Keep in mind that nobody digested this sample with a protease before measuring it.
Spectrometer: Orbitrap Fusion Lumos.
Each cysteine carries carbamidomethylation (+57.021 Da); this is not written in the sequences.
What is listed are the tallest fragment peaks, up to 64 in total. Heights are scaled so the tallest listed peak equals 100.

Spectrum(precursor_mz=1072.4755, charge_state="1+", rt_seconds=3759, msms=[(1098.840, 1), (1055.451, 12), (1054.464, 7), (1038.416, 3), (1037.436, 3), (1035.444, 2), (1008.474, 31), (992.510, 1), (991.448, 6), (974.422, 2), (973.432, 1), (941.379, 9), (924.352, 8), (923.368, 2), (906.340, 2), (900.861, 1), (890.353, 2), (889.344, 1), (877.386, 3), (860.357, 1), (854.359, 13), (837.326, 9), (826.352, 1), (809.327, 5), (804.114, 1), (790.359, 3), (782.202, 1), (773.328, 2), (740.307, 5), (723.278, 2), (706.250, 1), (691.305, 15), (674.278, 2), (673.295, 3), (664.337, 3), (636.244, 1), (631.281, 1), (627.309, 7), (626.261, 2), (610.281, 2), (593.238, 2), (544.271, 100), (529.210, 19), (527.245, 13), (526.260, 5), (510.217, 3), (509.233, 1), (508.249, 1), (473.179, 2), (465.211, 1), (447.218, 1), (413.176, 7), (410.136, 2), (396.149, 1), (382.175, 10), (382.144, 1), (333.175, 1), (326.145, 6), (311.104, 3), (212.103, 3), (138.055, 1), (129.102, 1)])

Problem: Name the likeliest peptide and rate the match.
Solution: FAYM[+15.9949]PNNSL [0.99]

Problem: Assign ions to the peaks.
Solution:
* 544.27 = y5
* 1008.47 = precursor-CH4SO
* 529.21 = b4
* 691.31 = y6
* 527.25 = y5-NH3
* 1055.45 = precursor-NH3
* 382.18 = b3
* 941.38 = b8
* 837.33 = b7-NH3
* 924.35 = b8-NH3
* 627.31 = y6-CH4SO
* 413.18 = internal-PNNS
* 1054.46 = precursor-H2O
* 326.15 = internal-PNN
* 740.31 = b6
* 526.26 = y5-H2O
* 877.39 = b8-CH4SO
* 673.30 = y6-H2O
* 311.10 = internal-YM[+15.9949]
* 212.10 = internal-PN
* 674.28 = y6-NH3
* 626.26 = b5
* 923.37 = b8-H2O
* 723.28 = b6-NH3
* 473.18 = internal-M[+15.9949]PNN
* 447.22 = y4
* 465.21 = b4-CH4SO
* 382.14 = internal-AYM[+15.9949]
* 333.18 = y3

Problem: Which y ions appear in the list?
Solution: y3, y4, y5 and y6.